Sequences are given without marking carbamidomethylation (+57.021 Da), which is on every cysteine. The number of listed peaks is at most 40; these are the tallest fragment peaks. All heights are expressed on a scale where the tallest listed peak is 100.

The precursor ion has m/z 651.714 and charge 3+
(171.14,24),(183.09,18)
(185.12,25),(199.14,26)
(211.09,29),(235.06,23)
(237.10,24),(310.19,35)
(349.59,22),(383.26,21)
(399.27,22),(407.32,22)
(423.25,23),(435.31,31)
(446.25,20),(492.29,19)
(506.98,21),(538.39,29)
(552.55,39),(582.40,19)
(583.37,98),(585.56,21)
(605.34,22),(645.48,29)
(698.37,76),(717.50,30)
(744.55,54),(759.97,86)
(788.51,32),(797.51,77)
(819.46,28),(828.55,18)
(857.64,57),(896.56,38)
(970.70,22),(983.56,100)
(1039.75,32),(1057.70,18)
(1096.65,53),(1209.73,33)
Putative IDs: {"VVVHPLVLLSVVDHFNR[Label:13C(6)15N(4)]": "99%"}
Monoisotopic mass: 1952.1235 Da | Matched intensity: 74% | Backbone bonds with an ion: 13 of 16 | Order taken from the database: V3-H4, P5-L6
Peak labels:
(171.14,24) <a2>,(183.09,18) <?>
(185.12,25) <y1>,(199.14,26) <b2>
(211.09,29) <?>,(235.06,23) <?>
(237.10,24) <?>,(310.19,35) <?>
(349.59,22) <?>,(383.26,21) <?>
(399.27,22) <y6++>,(407.32,22) <a4>
(423.25,23) <?>,(435.31,31) <b4>
(446.25,20) <y3>,(492.29,19) <y8++>
(506.98,21) <y13+++>,(538.39,29) <?>
(552.55,39) <b15+++>,(582.40,19) <?>
(583.37,98) <y4>,(585.56,21) <?>
(605.34,22) <y10++>,(645.48,29) <b6>
(698.37,76) <y5>,(717.50,30) <?>
(744.55,54) <b7>,(759.97,86) <y13++>
(788.51,32) <?>,(797.51,77) <y6>
(819.46,28) <?>,(828.55,18) <?>
(857.64,57) <b8>,(896.56,38) <y7>
(970.70,22) <b9>,(983.56,100) <y8>
(1039.75,32) <b10-H2O>,(1057.70,18) <b10>
(1096.65,53) <y9>,(1209.73,33) <y10>

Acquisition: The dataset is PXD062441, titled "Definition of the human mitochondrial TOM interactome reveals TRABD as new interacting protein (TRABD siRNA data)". This sample is of Homo sapiens origin. The digesting enzyme was trypsin. Spectra were recorded on Orbitrap Ascend using HCD fragmentation. Fragment m/z values are accurate only to about 0.5.